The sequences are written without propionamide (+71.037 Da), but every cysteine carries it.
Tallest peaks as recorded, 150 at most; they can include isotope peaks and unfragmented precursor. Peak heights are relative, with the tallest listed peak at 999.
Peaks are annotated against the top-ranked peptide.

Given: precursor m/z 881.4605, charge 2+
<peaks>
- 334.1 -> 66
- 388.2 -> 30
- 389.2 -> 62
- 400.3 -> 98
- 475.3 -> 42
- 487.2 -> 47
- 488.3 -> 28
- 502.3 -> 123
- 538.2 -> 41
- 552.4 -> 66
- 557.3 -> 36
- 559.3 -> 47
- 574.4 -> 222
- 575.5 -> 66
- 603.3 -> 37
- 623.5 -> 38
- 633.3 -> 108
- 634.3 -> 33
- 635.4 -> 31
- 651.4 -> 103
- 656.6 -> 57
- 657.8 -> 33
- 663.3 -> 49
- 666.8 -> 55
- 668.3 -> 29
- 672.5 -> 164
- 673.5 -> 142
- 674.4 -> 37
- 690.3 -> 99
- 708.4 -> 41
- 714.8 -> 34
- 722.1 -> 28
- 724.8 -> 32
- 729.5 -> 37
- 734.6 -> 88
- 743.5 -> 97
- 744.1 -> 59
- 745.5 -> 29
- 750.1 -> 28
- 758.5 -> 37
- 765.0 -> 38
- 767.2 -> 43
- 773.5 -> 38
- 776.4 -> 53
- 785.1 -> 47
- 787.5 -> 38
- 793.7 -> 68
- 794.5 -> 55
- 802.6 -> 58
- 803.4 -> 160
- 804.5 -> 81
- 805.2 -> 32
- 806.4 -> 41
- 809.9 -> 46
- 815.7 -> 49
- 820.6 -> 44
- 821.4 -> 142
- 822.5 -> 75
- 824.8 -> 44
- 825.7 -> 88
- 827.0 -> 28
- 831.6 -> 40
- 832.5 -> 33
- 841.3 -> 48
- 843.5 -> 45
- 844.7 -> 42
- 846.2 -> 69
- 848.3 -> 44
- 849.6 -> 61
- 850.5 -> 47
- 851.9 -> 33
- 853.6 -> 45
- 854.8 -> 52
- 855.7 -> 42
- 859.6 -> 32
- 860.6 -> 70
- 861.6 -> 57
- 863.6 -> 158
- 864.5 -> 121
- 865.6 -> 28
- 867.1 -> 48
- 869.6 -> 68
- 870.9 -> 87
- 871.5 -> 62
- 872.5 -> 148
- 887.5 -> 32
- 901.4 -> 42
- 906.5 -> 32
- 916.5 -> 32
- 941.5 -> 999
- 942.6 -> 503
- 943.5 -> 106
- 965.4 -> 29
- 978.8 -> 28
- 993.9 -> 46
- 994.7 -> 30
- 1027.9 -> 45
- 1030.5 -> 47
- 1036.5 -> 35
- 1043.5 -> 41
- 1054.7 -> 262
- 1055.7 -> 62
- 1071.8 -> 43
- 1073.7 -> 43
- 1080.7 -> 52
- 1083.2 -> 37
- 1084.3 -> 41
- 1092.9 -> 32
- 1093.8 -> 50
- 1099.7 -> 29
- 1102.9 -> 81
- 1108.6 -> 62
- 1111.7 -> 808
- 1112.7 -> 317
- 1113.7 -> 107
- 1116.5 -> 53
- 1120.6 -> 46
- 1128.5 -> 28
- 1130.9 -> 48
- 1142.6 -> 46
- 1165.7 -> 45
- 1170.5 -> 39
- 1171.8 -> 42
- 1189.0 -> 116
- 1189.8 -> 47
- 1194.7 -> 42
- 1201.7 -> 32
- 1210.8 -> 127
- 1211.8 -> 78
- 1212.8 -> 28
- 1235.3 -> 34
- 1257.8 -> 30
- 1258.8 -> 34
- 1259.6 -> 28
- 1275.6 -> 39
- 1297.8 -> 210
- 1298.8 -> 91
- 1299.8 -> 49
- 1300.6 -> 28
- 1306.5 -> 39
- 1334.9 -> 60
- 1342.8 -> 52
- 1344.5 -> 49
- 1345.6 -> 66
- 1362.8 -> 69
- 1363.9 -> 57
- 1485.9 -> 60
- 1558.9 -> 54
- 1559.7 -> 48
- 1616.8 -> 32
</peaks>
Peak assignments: 400.3 is y4 | 574.4 is y6 | 673.5 is y7 | 787.5 is y8 | 941.5 is y10 | 1054.7 is y11 | 1111.7 is y12 | 1210.8 is y13 | 1297.8 is y14 | 1485.9 is y16 | 743.5 is y16^2+ | 552.4 is b5 | 651.4 is b6 | 708.4 is b7 | 821.4 is b8 | 1275.6 is b13 | 1362.8 is b14 | 1558.9 is b16 | 734.6 is y16-H2O^2+ | 633.3 is b6-H2O | 690.3 is b7-H2O | 803.4 is b8-H2O | 860.6 is b9-H2O | 1258.8 is b13-NH3 | 872.5 is prec-H2O^2+ | 575.5 is y6 M+1 | 634.3 is b6-H2O M+1 | 674.4 is y7 M+1 | 804.5 is b8-H2O M+1 | 822.5 is b8 M+1 | 942.6 is y10 M+1 | 1055.7 is y11 M+1 | 1112.7 is y12 M+1 | 1211.8 is y13 M+1 | 1259.6 is b13-NH3 M+1 | 1298.8 is y14 M+1 | 1363.9 is b14 M+1
Proposed peptide: LYGMSVGLGPNVSSPVGK
Assignment confidence: secure
Alternative assignments: none
Modifications: none | Molecular formula: C78H128N20O24S | Explained intensity: 51% | Cleavages seen: 12 of 17 | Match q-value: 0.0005 | Residues the ladder does not order: L1-Y2, G3-M4, G9-P10, P15-V16, G17-K18

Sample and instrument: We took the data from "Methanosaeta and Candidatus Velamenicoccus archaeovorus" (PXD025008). Recorded for this sample: run type: fraction series; organism: Methanosaeta and Candidatus Velamenicoccus archaeovorus (enrichment culture); material: cells; medium: methanogenic medium with limonene as carbon source; fraction: gel slice 01. The digesting enzyme was trypsin. Instrument: LTQ Orbitrap Velos (fragmentation by CID). Expect fragment mass errors of up to 0.5 m/z.